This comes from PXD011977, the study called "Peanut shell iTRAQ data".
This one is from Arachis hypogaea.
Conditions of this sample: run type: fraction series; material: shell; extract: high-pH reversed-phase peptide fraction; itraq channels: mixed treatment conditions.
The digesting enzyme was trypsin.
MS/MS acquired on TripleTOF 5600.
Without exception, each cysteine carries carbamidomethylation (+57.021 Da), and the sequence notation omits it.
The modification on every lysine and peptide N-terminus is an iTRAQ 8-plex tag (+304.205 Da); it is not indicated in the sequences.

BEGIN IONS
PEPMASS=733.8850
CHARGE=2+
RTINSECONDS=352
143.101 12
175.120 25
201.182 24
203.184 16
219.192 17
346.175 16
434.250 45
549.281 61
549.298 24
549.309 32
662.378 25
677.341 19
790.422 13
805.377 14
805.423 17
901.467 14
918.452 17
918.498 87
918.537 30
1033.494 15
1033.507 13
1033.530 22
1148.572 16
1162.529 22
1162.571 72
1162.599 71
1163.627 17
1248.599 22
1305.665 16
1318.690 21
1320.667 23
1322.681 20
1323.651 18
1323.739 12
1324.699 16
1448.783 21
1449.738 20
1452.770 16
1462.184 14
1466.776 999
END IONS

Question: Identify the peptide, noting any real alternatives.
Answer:
1) EDQQISVTSR (almost certain, 99%)

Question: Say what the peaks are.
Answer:
1466.776 → parent
918.498 → b5
549.281 → b2
434.250 → b1
175.120 → y1
662.378 → y6
549.298 → y5
1033.530 → y9
677.341 → b3
346.175 → y3-NH3
901.467 → b5-NH3